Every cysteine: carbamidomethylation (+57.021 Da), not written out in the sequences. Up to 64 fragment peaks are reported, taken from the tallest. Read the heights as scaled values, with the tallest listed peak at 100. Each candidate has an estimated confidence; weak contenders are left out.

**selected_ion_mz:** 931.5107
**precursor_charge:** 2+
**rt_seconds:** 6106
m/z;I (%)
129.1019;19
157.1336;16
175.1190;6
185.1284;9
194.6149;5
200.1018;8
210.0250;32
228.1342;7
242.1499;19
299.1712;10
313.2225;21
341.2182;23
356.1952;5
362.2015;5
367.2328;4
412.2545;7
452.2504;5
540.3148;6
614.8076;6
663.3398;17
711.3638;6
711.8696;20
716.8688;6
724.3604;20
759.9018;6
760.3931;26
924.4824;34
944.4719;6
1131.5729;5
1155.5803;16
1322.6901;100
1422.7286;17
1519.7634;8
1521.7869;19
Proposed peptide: AIGVAQPTSISINTFGTGK [0.90]
Formula: C82H136N22O27; Calculated mass: 1860.9945 Da; Error: +6.6 ppm; Matched intensity: 64%; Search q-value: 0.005; Organism: Pseudomonas aeruginosa; Precursor neutral mass: 1861.007 Da; Cleavage: one end was not made by the enzyme
Fragment ions: 362.2015: y4, 724.3604: y7, 924.4824: y9, 1322.6901: y13, 1521.7869: y15, 185.1284: b2, 242.1499: b3, 341.2182: b4, 412.2545: b5, 540.3148: b6, 129.1019: y1-18, 716.8688: y14-18(2+), 157.1336: a2, 313.2225: a4, 200.1018: internal-AQ, 228.1342: internal-IN, 299.1712: internal-VAQ, 356.1952: internal-GVAQ

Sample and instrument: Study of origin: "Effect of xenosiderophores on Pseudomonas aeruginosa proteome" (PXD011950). The sample derives from Pseudomonas aeruginosa PAO1. Conditions of this sample: strain: PAO1; material: cell lysate; medium: iron-starvation medium. Protease for the digest: trypsin. Run on Q Exactive.